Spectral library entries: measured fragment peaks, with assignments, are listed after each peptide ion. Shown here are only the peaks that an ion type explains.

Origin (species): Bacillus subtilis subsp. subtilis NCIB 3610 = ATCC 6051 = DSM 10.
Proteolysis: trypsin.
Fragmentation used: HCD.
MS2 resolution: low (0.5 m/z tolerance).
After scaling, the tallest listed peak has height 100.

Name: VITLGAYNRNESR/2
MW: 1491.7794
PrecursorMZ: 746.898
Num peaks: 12
213.20 50 b2
262.13 100 y2
296.11 23 b3-18
314.17 28 b3
505.22 19 y4
661.30 9 y5
737.91 55 precursor-18^2
988.45 11 b9
1049.45 44 y9-17
1050.27 27 y9-17 isotope
1066.51 12 y9
1085.60 11 b10-17
Reliability: confident

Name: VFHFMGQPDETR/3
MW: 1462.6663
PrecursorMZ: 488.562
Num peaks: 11
276.17 35 y2
309.43 70 y5^2
384.20 41 b3
385.23 9 b3 isotope
405.22 34 y3
520.16 36 y4
521.16 10 y4 isotope
531.21 19 b4
532.22 8 b4 isotope
617.26 100 y5
618.23 48 y5 isotope
Reliability: confident